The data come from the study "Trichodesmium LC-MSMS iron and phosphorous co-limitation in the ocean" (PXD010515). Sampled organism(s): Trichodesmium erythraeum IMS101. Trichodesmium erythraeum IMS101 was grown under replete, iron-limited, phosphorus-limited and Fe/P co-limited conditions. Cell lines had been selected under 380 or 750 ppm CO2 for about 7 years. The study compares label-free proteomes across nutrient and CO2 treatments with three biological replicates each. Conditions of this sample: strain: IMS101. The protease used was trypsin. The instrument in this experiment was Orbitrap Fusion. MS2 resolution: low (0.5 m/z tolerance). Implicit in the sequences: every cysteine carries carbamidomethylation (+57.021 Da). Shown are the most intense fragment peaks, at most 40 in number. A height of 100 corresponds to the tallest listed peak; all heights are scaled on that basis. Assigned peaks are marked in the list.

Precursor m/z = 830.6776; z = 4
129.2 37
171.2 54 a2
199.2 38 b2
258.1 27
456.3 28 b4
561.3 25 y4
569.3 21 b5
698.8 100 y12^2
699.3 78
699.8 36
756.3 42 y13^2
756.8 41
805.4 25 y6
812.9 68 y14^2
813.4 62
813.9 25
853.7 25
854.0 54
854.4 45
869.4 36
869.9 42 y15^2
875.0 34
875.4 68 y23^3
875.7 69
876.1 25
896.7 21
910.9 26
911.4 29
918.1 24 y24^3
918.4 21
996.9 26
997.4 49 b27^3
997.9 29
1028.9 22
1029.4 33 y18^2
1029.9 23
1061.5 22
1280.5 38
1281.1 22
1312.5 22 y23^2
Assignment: VVEQLKPLLDKGDM[Oxidation]IIDGGNSLYEDTERR (90%)
Bond coverage: 12 of 28; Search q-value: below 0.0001; Protein match: 6-phosphogluconate dehydrogenase, decarboxylating (Tery_1834, Q114I4); Position in protein: 84-112